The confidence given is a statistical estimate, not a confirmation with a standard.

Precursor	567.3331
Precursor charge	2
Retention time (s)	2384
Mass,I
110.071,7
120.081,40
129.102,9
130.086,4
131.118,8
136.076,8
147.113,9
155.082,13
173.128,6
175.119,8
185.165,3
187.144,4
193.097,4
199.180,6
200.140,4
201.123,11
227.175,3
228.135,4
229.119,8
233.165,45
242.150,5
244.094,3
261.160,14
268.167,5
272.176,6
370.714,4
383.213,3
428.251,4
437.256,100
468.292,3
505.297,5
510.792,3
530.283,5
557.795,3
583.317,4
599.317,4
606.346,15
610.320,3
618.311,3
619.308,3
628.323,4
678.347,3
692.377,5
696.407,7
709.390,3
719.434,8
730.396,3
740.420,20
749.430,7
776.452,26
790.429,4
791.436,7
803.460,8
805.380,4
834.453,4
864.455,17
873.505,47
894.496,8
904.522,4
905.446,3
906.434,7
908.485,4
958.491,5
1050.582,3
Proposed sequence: LFPGITSATVK
Reliability: very high
Formula: C53H88N12O15
Calculated monoisotopic mass: 1132.6492 Da
Intensity explained: 60%
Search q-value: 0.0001
Neutral mass: 1132.652 Da
Order not shown by the fragments: S7-V10
Fragment assignments:
- y9++, 437.26
- y9, 873.51
- a2, 233.17
- immonium F, 120.08
- y8, 776.45
- y6, 606.35
- b2, 261.16
- internal PG, 155.08
- internal TV, 201.12
- y1, 147.11
- y1-H2O, 129.10
- y7, 719.43
- internal TV-CO, 173.13
- y5, 505.30
- internal PGI, 268.17
- y1-NH3, 130.09
- y9-H2O++, 428.25
- y10++, 510.79
Another precursor seems to contribute: LQSIM[Oxidation]GVAM[Oxidation]PLFHAR, charge 3, m/z 568.30; its peaks: y1 175.12, b2 242.15, y3 383.21, y4 530.28, y6 740.42, y8 958.49

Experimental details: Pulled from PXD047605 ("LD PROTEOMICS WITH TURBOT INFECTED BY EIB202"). The material is from Scophthalmus maximus. Sample details: material: liver lipid droplets; time: 48 hours post-injection; treatment: PBS injection (control). Enzyme: trypsin. Precursors were fragmented using HCD; instrument: Q Exactive HF.